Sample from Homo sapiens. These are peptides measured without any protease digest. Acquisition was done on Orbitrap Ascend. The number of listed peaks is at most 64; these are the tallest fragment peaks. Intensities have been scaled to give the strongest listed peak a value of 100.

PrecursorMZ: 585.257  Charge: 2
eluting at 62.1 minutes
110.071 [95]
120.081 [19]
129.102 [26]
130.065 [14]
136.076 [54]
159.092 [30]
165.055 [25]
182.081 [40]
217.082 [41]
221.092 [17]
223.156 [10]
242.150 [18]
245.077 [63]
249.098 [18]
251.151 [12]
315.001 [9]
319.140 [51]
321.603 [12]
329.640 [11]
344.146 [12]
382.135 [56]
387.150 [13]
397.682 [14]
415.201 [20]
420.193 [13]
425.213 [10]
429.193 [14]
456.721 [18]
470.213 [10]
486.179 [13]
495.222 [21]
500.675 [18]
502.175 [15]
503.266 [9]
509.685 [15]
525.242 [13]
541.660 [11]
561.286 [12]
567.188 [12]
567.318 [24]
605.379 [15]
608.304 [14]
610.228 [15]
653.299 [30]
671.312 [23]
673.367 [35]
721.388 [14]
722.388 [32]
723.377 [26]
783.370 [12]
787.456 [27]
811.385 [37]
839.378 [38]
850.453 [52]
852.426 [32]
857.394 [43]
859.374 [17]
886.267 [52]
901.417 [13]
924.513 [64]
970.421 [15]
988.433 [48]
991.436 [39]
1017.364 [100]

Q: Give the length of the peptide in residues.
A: A total of 8 residues.

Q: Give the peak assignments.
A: 182.081 [y1 +Y], 783.370 [y5], 387.150 [b3 +EEQ], 671.312 [b5 +RQ], 857.394 [b6 +W], 429.193 [b6(2+)], 988.433 [b7 +M], 610.228 [y4-NH3], 525.242 [b4-H2O], 653.299 [b5-H2O], 839.378 [b6-H2O], 420.193 [b6-H2O(2+)], 970.421 [b7-H2O], 136.076 [imm(Y)], 159.092 [imm(W)]

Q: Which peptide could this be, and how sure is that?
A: EEQRQWMY
ID confidence: 95%
Probably co-isolated: DEHLLIQHY (2+, m/z 584.29): 245.077 [b2], 319.140 [y2], 382.135 [b3], 495.222 [b4], 608.304 [b5], 673.367 [y5], 721.388 [b6]